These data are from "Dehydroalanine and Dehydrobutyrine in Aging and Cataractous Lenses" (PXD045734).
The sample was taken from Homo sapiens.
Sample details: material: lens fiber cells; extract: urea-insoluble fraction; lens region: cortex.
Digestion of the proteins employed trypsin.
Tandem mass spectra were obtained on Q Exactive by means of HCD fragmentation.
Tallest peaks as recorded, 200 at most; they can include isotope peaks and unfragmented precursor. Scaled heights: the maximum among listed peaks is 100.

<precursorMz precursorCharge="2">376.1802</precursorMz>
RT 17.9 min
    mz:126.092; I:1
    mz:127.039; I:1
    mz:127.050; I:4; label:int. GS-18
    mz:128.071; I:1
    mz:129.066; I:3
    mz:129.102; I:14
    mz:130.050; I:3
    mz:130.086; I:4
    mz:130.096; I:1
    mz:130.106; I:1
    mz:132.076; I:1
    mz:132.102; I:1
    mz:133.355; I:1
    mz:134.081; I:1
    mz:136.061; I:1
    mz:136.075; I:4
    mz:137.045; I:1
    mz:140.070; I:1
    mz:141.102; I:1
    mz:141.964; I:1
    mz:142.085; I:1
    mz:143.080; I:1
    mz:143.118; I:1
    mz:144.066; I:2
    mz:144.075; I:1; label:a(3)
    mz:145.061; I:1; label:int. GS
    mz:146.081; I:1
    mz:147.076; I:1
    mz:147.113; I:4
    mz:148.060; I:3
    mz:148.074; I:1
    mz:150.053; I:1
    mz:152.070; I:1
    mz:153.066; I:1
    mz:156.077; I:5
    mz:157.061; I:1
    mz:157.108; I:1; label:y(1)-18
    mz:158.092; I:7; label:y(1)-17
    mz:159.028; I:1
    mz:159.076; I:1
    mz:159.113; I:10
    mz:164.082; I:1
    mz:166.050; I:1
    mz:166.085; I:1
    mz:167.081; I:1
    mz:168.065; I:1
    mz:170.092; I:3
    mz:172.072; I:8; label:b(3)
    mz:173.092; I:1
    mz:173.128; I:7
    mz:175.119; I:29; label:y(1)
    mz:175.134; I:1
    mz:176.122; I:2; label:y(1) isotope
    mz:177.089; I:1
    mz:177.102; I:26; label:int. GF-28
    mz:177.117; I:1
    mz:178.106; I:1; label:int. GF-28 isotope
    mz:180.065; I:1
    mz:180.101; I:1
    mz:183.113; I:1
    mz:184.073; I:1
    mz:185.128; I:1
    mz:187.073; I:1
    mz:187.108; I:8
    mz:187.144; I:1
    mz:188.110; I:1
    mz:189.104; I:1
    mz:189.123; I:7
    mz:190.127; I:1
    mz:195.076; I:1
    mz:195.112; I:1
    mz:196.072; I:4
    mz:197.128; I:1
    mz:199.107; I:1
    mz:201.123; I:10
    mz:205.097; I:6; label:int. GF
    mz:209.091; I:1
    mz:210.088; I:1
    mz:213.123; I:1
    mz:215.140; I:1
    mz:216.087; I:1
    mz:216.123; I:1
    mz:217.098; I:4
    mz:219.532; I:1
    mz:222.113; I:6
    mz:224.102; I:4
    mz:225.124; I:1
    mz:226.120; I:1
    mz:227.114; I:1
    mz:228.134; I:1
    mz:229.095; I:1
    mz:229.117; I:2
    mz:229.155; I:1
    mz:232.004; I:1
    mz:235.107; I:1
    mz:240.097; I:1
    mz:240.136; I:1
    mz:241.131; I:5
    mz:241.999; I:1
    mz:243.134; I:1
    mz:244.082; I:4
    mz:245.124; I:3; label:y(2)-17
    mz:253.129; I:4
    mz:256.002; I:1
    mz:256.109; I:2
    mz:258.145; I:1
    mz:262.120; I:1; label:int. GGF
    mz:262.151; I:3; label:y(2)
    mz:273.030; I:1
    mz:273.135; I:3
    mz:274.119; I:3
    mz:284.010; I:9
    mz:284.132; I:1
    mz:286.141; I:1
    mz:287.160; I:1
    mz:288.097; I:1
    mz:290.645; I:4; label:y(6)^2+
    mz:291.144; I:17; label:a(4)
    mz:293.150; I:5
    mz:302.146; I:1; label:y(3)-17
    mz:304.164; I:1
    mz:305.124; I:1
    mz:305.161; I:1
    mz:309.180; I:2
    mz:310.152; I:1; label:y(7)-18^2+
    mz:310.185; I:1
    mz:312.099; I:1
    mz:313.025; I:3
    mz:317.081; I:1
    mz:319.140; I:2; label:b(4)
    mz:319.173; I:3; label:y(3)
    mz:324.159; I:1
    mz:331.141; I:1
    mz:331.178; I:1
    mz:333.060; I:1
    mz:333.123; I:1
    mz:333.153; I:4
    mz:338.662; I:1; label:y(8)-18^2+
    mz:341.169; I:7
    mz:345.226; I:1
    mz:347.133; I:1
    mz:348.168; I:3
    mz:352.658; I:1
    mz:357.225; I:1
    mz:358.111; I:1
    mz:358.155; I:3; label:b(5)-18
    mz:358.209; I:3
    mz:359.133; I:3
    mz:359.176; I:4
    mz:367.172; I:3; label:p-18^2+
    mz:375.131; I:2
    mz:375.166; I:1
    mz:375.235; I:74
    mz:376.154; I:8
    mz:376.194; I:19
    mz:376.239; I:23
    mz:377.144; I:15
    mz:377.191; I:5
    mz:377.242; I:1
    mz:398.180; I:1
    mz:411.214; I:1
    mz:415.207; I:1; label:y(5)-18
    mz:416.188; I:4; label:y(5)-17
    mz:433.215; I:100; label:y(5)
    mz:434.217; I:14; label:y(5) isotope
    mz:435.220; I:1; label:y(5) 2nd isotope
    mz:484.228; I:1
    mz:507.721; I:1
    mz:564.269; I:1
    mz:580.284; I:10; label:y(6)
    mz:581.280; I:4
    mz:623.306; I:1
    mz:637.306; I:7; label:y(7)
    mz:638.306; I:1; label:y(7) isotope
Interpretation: GGGFGGGSR (99%)
Modified residues: none
Formula: C30H46N12O11
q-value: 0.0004
Protein: Keratin, type I cytoskeletal 9 (KRT9, P35527)
Taxon: Homo sapiens
Neutral mass: 750.346 Da
Order taken from the database: none